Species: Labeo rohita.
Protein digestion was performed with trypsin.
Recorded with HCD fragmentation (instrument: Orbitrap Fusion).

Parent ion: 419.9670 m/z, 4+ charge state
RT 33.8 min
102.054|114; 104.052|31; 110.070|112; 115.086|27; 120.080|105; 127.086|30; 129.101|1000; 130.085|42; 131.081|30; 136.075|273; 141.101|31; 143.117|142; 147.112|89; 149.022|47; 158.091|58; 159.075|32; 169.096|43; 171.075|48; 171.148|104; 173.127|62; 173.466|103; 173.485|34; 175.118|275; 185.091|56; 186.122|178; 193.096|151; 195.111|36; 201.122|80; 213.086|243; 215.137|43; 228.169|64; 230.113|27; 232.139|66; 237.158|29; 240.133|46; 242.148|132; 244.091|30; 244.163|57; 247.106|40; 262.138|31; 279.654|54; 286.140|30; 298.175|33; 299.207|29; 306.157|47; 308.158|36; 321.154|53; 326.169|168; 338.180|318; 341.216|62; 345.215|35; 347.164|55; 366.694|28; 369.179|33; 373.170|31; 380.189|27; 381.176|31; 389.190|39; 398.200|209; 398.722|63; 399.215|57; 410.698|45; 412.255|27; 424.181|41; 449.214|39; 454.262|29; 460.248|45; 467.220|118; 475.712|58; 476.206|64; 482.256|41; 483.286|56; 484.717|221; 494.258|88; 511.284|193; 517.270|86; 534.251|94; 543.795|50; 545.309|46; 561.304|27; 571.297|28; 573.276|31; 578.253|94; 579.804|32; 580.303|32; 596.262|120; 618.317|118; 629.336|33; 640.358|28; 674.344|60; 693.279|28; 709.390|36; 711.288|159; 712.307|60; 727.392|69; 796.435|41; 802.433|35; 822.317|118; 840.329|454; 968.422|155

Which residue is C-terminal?
That is arginine (R).

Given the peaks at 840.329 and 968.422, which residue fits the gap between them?
The distance between the peaks is 128.093, which fits the residue mass of lysine (K), 128.095.

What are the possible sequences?
GKPDIVVKEDEEYR
Estimated confidence: 0.98

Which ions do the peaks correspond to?
y1 = 175.12; y2 = 338.18; y3 = 467.22; y4 = 596.26; y5 = 711.29; y6 = 840.33; y7 = 968.42; y7 2+ = 484.72; y8 2+ = 534.25; b2 = 186.12; b4 = 398.20; b5 = 511.28; y1-NH3 = 158.09; y2-NH3 = 321.15; y3-H2O = 449.21; y4-H2O = 578.25; y5-H2O = 693.28; y6-H2O = 822.32; y7-H2O 2+ = 475.71; y7-NH3 2+ = 476.21; b2-NH3 = 169.10; b4-H2O = 380.19; b4-NH3 = 381.18; b5-NH3 = 494.26; a5 = 483.29; PDI internal = 326.17; KED internal = 373.17; KPDI internal = 454.26; imm E = 102.05; imm Y = 136.08

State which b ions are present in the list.
b2, b4 and b5.

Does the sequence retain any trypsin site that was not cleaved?
1, located after K8.

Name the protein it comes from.
Acetyl-mitochondrial (ROHU_004599, A0A498NL67), residues 244 to 257 (other genes whose proteins hold it: 1).